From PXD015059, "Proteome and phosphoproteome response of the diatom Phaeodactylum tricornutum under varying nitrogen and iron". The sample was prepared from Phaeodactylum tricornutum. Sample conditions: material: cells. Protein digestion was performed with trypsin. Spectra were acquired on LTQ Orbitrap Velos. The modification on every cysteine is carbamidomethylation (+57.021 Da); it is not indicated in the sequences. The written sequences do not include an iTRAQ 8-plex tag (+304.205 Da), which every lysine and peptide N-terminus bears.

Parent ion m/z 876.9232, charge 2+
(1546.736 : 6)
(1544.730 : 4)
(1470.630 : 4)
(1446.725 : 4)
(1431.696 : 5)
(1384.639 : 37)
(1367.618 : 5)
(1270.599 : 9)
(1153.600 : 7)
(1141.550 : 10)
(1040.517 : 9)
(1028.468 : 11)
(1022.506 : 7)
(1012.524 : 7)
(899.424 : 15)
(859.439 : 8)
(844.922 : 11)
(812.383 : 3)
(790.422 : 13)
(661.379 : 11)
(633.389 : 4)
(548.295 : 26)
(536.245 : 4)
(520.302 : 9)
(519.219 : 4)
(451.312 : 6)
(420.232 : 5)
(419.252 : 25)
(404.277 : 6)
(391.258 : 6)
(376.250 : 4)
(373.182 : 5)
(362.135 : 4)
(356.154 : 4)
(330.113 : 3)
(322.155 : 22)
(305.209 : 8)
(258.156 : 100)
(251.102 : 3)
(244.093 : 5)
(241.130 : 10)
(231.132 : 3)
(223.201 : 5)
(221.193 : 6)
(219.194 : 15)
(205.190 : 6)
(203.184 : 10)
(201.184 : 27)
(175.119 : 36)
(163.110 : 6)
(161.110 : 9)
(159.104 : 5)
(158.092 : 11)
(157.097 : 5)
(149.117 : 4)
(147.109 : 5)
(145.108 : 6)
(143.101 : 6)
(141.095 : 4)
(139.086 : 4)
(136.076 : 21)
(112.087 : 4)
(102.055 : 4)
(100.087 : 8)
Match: NELESYIYDM(+15.99)R
Assignment confidence: 99%
Other possibilities: none found
PTMs: oxidation on M10 | Molecular formula: C69[13C]7H117N18[15N]O26S | Monoisotopic mass: 1751.8343 Da | Intensity explained: 62% | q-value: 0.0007 | Neutral mass: 1751.832 Da | Order not fixed by the main ion series: S5-Y6, Y8-D9
Peaks accounted for:
ion	m/z
y1	175.119
y2	322.155
b1	419.252
b2	548.295
b3	661.379
b4	790.422
b6	1040.517
b7	1153.600
b9	1431.696
y1-NH3	158.092
y2-CH4SO	258.156
y3-CH4SO	373.182
y4-CH4SO	536.245
y7-CH4SO	899.424
y8-CH4SO	1028.468
y9-CH4SO	1141.550
y10-CH4SO	1270.599
b5-H2O	859.439
b6-H2O	1022.506
a1	391.258
a2	520.302
a3	633.389
a6	1012.524
parent-CH4SO++	844.922
imm(E)	102.055
imm(R-NH3)	112.087
imm(Y)	136.076
cleaved tag	305.209